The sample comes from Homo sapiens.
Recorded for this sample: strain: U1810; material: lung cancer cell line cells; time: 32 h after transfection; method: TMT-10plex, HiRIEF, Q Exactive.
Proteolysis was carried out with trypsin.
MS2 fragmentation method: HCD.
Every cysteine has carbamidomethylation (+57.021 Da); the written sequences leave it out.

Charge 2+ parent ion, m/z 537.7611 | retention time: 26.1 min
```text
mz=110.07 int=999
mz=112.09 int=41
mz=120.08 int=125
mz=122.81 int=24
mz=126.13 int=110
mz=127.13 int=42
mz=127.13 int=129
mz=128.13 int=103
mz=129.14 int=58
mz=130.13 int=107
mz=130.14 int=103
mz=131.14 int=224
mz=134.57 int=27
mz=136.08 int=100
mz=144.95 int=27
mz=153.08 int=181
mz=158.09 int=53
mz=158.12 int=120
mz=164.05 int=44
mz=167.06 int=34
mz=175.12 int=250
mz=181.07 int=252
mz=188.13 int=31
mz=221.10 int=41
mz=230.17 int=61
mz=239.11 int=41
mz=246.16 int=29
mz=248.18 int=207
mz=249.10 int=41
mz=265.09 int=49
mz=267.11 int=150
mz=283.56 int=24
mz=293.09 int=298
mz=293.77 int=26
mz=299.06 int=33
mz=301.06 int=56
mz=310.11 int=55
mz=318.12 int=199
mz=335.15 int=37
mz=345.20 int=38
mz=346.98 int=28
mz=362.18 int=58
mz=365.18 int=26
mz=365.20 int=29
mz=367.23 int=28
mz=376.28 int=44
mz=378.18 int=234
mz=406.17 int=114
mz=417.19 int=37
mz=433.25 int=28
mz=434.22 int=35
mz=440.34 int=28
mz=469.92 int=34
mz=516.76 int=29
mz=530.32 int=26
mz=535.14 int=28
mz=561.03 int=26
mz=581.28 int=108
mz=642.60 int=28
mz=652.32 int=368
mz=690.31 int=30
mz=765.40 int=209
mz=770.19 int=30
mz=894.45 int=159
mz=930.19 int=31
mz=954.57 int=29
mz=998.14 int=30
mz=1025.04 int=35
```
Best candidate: [Carbamyl]-HELAFVCR
Posterior probability: 99%
Chemical formula: C46H71N15O13S
Monoisotopic mass: 1073.5076 Da
Precursor mass error: -0.0 ppm
Share of listed intensity explained: 48%
From protein: 3'-5' exoribonuclease HELZ2 (HELZ2, Q9BYK8)
Annotation:
175.12,y1
335.15,y2
434.22,y3
581.28,y4
652.32,y5
765.40,y6
894.45,y7
181.07,b1
310.11,b2
158.09,y1-NH3
318.12,y2-NH3
417.19,y3-NH3
153.08,a1
110.07,immonium H
112.09,immonium R-NH3
120.08,immonium F